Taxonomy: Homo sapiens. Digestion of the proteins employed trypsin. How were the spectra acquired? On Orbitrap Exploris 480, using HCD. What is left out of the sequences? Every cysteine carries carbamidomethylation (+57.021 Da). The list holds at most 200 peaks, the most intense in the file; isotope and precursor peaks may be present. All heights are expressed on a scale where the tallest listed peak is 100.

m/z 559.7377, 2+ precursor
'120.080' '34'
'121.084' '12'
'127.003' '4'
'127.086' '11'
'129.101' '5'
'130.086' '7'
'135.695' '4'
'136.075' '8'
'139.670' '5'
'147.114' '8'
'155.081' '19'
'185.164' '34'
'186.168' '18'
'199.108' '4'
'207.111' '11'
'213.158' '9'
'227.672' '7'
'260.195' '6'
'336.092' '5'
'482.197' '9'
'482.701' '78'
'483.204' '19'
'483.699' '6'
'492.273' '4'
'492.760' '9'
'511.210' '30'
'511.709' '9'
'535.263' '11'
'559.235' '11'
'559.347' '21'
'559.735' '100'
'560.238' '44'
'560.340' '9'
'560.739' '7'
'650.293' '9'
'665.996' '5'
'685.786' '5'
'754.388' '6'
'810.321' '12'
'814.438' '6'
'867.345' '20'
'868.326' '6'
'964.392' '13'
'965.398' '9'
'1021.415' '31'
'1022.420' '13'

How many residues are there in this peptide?
Length: 10 residues.

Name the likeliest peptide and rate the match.
PGPGCDSLCR, probability 99%

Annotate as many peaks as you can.
a2 127.086 | b2 155.081 | y8^2 482.701 | y8^2+i 483.204 | y9^2 511.210 | y9^2+i 511.709 | y4 535.263 | parent^2 559.735 | parent^2+i 560.238 | parent^2+2i 560.739 | y5 650.293 | y6 810.321 | y7 867.345 | y8 964.392 | y8+i 965.398 | y9 1021.415 | y9+i 1022.420